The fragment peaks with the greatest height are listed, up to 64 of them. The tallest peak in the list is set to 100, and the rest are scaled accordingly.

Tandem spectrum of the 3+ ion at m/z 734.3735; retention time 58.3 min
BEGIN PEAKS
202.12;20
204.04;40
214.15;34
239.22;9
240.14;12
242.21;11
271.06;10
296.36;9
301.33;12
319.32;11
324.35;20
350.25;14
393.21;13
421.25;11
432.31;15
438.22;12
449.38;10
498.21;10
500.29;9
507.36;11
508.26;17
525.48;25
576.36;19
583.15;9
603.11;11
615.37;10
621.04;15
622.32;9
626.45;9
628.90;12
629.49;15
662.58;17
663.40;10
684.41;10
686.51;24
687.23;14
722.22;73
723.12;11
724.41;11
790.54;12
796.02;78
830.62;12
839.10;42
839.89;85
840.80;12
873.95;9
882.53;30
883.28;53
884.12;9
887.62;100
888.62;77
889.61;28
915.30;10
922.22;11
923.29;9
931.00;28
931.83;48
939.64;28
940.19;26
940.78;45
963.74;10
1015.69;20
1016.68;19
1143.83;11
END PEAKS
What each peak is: y2 +GK (204.04), y3 +D (319.32), y4 +L (432.31), y6 +TE (662.58), y7 +Q (790.54), y8 +P (887.62), y9 +K (1015.69), y10 +Q (1143.83), y11 2+ +L (628.90), y12 2+ +D (686.51), y13 2+ +A (722.22), y15 2+ +SF (839.10), y16 2+ +S (882.53), y17 2+ +N (939.64), b3 +(pyro)-QLV (324.35), b4 +N (438.22), b5 +S (525.48), b8 +SFA (830.62), y3-H2O (301.33), b5-H2O (507.36), a3 (296.36)
Likeliest peptide: (pyro)-QLVNSSFADLQKPQTELDGK
Posterior probability: 99%
Close rivals: n/a
Modified residues: cyclisation to pyroglutamate on the N-terminus; Precursor error: -1.1 ppm; Explained intensity: 38%; Bond coverage: 14 of 19; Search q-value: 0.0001; Neutral mass: 2200.099 Da; Order not fixed by the main ion series: Q1-V3, S6-F7, T15-E16, G19-K20

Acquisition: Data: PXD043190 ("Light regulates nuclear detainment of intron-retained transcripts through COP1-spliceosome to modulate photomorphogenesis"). The sample comes from Arabidopsis thaliana. Sample details: genotype: DCS4 overexpression (Flag tag); treatment: immunoprecipitation bait DCS4 (Flag tag). The peptides come from proteins digested with trypsin. Data were collected with HCD fragmentation on Orbitrap Fusion. Fragments were measured at unit resolution, so match them within 0.5 m/z.